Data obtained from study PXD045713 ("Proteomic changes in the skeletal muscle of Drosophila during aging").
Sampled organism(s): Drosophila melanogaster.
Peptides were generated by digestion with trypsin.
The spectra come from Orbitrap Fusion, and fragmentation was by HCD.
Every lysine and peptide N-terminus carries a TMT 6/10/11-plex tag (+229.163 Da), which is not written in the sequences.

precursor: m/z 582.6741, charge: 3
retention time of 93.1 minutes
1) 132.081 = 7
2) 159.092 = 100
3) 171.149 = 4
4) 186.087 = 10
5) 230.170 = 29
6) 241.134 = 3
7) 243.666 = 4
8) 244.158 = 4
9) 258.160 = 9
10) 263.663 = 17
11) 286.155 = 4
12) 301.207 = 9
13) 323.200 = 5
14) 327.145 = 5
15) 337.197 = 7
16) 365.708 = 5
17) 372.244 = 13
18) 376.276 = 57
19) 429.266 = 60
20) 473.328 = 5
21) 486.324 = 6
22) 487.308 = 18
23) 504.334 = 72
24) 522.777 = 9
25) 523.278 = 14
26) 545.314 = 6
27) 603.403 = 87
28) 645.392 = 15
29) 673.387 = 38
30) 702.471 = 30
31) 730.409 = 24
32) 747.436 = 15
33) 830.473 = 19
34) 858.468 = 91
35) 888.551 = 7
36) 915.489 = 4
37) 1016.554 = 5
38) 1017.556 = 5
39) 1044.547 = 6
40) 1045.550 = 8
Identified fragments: {"376.28": "y1", "504.33": "y2", "603.40": "y3", "702.47": "y4", "888.55": "y5", "301.21": "b1", "372.24": "b2", "429.27": "b3", "673.39": "b5", "730.41": "b6", "858.47": "b7", "1044.55": "b8", "486.32": "y2-H2O", "487.31": "y2-NH3", "244.16": "y2-NH3^2", "645.39": "a5", "830.47": "a7", "1016.55": "a8", "186.09": "int GQ", "258.16": "int WV-CO", "286.16": "int WV", "159.09": "imm W", "230.17": "tag ion", "1017.56": "a8 isotope"}
Assignment: AAGPFGQWVVQK, 99%
Modifications: only the fixed ones
Calculated monoisotopic mass: 1745.0030 Da
Precursor error: -1.5 ppm
Explained intensity: 86%
Cleavages seen: 10 of 11
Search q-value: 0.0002
Observed mass: 1745.000 Da
Order not fixed by the main ion series: P4-F5